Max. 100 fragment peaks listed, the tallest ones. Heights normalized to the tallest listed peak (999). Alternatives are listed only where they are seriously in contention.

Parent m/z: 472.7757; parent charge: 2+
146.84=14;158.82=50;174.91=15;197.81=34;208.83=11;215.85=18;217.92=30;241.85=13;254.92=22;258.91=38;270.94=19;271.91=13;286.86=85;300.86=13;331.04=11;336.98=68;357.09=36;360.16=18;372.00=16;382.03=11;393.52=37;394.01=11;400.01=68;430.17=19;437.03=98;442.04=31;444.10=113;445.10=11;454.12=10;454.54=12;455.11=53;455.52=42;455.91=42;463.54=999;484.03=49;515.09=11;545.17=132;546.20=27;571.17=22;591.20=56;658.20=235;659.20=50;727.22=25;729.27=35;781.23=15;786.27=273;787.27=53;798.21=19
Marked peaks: 463.54 parent-H2O^2, 786.27 y(8), 658.20 y(6), 545.17 y(5), 437.03 y(9)^2, 286.86 b(4), 400.01 b(5), 787.27 y(8) M+1, 158.82 b(2), 659.20 y(6) M+1, 258.91 a(4), 393.52 y(8)^2, 729.27 y(7), 197.81 b(3)-H2O, 217.92 y(2), 546.20 y(5) M+1, 727.22 b(8), 515.09 b(6)
Sequence: ASGAIDVIAK
Estimated confidence: tentative
Could also be: ASGALDVIAK (tentative)
I/L variants: identical fragment masses.
Precursor neutral mass: 943.537 Da

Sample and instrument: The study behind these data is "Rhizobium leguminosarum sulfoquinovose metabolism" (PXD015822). The sample was obtained from Rhizobium cf. leguminosarum. Sample conditions: material: whole cell lysate; treatment: sulfoquinovose. Protease: trypsin. Instrument and fragmentation method: LTQ Orbitrap Elite, CID. Fragment tolerance: 0.5 m/z.